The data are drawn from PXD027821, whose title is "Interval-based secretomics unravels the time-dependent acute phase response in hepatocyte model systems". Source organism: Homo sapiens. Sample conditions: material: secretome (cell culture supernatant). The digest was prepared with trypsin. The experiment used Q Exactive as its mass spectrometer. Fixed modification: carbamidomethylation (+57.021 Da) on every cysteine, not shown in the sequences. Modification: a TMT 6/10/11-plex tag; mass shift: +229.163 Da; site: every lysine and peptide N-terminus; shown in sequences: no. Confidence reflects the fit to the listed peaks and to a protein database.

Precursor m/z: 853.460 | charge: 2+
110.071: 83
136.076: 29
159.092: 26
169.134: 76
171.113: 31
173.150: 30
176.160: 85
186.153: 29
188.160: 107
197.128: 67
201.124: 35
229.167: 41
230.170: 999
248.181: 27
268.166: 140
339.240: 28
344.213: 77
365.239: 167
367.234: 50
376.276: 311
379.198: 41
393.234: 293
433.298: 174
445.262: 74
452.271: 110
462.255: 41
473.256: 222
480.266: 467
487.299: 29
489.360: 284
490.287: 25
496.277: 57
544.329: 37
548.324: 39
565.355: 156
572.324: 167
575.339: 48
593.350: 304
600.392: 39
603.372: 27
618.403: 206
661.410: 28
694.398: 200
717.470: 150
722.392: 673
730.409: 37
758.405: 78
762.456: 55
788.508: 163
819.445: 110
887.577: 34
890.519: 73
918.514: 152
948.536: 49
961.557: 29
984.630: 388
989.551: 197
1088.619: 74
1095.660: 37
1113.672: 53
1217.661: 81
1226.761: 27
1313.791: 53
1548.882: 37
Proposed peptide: NEVWWTIDGK
Reliability: 90%
Competing matches: nothing close
Mods: only the fixed ones
Calculated mass: 1704.9241 Da
Matched intensity: 29%
Cleavages seen: 9 of 9
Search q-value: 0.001
Taxon: Homo sapiens
Precursor neutral mass: 1704.905 Da
Residues whose order the peaks leave open: none
Fragment matches: 376.276 = y1 | 433.298 = y2 | 548.324 = y3 | 661.410 = y4 | 762.456 = y5 | 948.536 = y6 | 344.213 = b1 | 473.256 = b2 | 572.324 = b3 | 758.405 = b4 | 445.262 = a2 | 544.329 = a3 | 730.409 = a4 | 159.092 = imm W | 230.170 = tag ion